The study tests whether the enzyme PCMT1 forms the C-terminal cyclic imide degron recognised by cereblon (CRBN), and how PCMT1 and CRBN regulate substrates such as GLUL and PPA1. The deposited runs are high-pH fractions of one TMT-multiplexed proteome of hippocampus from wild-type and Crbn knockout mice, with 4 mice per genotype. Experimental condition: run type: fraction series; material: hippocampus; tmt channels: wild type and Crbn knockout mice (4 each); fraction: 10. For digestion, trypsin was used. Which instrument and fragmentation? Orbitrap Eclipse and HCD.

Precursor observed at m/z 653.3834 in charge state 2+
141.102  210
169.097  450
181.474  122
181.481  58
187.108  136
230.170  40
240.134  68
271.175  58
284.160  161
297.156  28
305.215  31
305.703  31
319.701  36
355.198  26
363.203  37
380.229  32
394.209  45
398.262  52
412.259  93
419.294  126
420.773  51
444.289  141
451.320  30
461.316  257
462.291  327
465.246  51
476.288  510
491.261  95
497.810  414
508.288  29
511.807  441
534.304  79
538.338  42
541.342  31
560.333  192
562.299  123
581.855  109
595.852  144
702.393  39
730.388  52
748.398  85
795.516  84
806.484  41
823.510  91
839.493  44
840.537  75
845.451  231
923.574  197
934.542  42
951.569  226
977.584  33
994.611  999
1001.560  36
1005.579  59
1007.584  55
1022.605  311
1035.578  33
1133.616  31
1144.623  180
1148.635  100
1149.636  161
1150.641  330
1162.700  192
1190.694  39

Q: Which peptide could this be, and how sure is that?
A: (+304.21)-RPPPAQAPAP (prob. 99%)

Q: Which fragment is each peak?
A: y(2)-H2O 169.10 | y(2) 187.11 | int(APA) 240.13 | y(3) 284.16 | int(PAQ) 297.16 | tag ion 305.22 | y(4) 355.20 | int(PPPA) 363.20 | int(PPAQ) 394.21 | b(5)++ 412.26 | b(1) 461.32 | int(PPAQA) 465.25 | b(6)++ 476.29 | int(PPPAQ) 491.26 | b(7)++ 511.81 | b(2)-NH3 541.34 | b(8)++ 560.33 | int(PPPAQA) 562.30 | b(9)++ 595.85 | y(8) 748.40 | a(5) 795.52 | b(5)-NH3 806.48 | b(5) 823.51 | y(9) 845.45 | a(6) 923.57 | b(6)-NH3 934.54 | b(6) 951.57 | a(7) 994.61 | b(7)-NH3 1005.58 | b(7) 1022.61 | a(9) 1162.70 | b(9) 1190.69